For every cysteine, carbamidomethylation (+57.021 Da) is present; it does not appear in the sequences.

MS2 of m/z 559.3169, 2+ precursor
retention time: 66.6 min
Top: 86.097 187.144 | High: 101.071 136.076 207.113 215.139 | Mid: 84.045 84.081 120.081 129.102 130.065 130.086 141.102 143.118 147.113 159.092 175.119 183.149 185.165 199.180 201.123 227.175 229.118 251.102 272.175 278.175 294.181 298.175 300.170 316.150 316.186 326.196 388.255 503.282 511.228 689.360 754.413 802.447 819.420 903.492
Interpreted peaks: 147.11 is y1 +K; 388.26 is y3 +LQ; 503.28 is y4 +D; 689.36 is y5 +W; 802.45 is y6 +I; 903.49 is y7 +T; 215.14 is b2 +TL; 316.19 is b3 +T; 129.10 is y1-H2O; 130.09 is y1-NH3; 298.18 is b3-H2O; 187.14 is a2; 201.12 is int(DL-CO); 229.12 is int(DL); 272.18 is int(IW-CO); 300.17 is int(IW); 84.05 is imm(Q-NH3); 84.08 is imm(K-NH3); 86.10 is imm(L/I); 101.07 is imm(Q); 159.09 is imm(W)
Leading candidate: TLTIWDLQK - near certain
Modifications: none
Chemical formula: C52H84N12O15
Calculated mass: 1116.6179 Da
Precursor error: +1.2 ppm
Explained intensity: 67%
Cleavages seen: 6 of 8
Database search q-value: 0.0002
Organism: Porites lobata
Measured neutral mass: 1116.619 Da

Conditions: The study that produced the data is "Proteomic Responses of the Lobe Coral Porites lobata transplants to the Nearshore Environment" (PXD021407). Sample origin: Porites lobata. Sample conditions: material: coral fragment; extract: host S9 post-mitochondrial protein fraction, tryptic digest. The protein sample was treated with trypsin for digestion. Instrument = Q Exactive; fragmentation = HCD.